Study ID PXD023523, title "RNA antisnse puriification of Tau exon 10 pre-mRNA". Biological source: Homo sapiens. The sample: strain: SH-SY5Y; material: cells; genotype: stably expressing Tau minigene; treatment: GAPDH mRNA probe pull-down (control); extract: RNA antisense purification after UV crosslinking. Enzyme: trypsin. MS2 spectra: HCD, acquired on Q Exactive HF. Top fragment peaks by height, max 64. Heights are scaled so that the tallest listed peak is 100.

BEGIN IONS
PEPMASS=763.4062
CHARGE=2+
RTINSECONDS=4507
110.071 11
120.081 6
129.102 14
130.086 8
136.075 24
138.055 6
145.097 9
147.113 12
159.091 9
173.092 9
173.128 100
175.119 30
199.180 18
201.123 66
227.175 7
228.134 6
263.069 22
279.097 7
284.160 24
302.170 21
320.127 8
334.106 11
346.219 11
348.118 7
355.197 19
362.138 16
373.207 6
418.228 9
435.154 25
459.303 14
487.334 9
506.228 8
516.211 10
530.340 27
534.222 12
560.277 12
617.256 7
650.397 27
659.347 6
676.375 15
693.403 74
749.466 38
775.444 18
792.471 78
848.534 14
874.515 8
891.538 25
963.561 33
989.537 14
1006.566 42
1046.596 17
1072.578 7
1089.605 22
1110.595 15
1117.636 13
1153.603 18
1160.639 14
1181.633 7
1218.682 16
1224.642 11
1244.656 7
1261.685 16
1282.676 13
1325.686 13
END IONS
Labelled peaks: y1 (175.119), y2 (346.219), y3 (459.303), y4 (530.340), y5 (693.403), y6 (792.471), y7 (891.538), y8 (1006.566), y9 (1153.603), y10 (1224.642), y11 (1325.686), b2 (201.123), b3 (302.170), b4 (373.207), y5-17 (676.375), y6-17 (775.444), y7-17 (874.515), y8-17 (989.537), y9-64 (1089.605), y10-64 (1160.639), y11-64 (1261.685), b3-18 (284.160), b4-18 (355.197), b6-18 (617.256), a2 (173.128), internal TA-28 (145.097), internal TA (173.092), internal M(ox)D (263.069), internal TAM(ox) (320.127), internal AM(ox)D (334.106), internal M(ox)DV (362.138), internal TAM(ox)D (435.154), immonium Y (136.075)
Rank 1: TVTAM(ox)DVVYALK(carb)R (90%)
Modified residues: oxidation on M5 and carbamylation on K12 | Calculated monoisotopic mass: 1524.7970 Da | Mass error: +0.5 ppm | Share of listed intensity explained: 68% | Protein: Histone H4 (H4C1, P62805) | Residues: 81-93 | Taxon: Homo sapiens